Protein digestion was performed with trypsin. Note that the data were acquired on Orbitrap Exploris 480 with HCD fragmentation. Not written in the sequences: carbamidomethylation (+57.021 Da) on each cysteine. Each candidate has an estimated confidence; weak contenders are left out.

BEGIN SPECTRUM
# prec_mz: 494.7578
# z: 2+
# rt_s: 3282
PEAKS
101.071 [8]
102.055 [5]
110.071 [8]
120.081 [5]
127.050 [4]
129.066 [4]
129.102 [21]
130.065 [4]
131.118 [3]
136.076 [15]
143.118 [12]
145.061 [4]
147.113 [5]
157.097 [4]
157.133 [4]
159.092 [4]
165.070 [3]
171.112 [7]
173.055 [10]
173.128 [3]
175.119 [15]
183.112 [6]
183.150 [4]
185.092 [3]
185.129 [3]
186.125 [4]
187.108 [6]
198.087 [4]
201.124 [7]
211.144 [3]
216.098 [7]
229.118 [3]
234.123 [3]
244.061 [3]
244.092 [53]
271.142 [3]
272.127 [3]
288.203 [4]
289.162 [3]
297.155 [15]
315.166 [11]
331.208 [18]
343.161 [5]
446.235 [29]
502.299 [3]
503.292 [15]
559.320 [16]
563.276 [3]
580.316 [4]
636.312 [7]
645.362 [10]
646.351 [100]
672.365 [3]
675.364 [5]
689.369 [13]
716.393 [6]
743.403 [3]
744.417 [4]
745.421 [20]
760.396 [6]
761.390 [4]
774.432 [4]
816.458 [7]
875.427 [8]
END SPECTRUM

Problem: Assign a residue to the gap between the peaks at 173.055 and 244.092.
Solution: Gap: 71.037 | Match: alanine (A) | Residue mass: 71.037

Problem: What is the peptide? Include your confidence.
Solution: GDAVSIN[Deamidated]GVR
Probability correct: 0.99

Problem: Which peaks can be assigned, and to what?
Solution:
129.102	int. GV-CO
143.118	int. AV-CO
145.061	a2
157.097	int. GV
171.112	int. AV
173.055	b2
173.128	int. SI-CO
175.119	y1
183.112	int. SI-H2O
187.108	int. VS
201.124	int. SI
216.098	a3
229.118	int. IN[Deamidated]
244.092	b3
315.166	y6-NH3(2+)
331.208	y3
343.161	b4
446.235	y4
559.320	y5
646.351	y6
745.421	y7
816.458	y8

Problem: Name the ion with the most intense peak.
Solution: m/z 646.351 is y6: the last 6 residues (SINGVR), charge 1+.

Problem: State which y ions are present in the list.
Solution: y1, y3, y4, y5, y6, y7 and y8.